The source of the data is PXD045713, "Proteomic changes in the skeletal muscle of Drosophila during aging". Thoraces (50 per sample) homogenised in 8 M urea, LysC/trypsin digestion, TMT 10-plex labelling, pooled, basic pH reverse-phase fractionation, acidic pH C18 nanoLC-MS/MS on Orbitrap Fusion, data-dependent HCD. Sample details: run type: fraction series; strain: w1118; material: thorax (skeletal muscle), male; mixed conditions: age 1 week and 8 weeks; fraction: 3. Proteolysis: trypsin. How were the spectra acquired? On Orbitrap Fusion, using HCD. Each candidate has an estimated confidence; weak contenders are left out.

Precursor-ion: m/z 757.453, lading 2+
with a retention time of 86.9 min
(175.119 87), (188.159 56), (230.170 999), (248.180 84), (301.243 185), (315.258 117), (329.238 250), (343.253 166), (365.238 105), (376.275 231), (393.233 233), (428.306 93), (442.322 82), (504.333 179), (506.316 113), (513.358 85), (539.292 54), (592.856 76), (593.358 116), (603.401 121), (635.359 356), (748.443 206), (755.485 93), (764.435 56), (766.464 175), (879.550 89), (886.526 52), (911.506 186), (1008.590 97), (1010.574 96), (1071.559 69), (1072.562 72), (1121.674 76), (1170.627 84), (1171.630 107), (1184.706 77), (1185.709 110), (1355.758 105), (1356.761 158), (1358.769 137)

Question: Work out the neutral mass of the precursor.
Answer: Computed: 1512.891 Da. Method: (m/z − 1.00728) × 2.

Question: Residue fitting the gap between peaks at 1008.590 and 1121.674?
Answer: The gap is 113.084, which matches leucine or isoleucine (L/I), residue mass 113.084.

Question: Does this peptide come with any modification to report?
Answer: Yes. Reportable: a TMT 6/10/11-plex tag on the N-terminus and a TMT 6/10/11-plex tag on K8.

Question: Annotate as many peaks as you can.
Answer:
| m/z | ion |
|---|---|
| 376.275 | y1 +K[+229.1629] |
| 504.333 | y2 +Q |
| 603.401 | y3 +V |
| 766.464 | y4 +Y |
| 879.550 | y5 +I |
| 1008.590 | y6 +E |
| 1121.674 | y7 +I |
| 393.233 | b1 +[+229.1629]-Y |
| 506.316 | b2 +I |
| 635.359 | b3 +E |
| 748.443 | b4 +I |
| 911.506 | b5 +Y |
| 1010.574 | b6 +V |
| 365.238 | a1 |
| 230.170 | whole tag |

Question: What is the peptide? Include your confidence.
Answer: [+229.1629]-YIEIYVQK[+229.1629]
Chance of being right: 99%
Looks chimeric with: [+229.1629]-IVALEMAPQGVR [z=2] - y1 175.119, b2 442.322, b3 513.358, b5 755.485, b6 886.526, y10 1071.559, y11 1170.627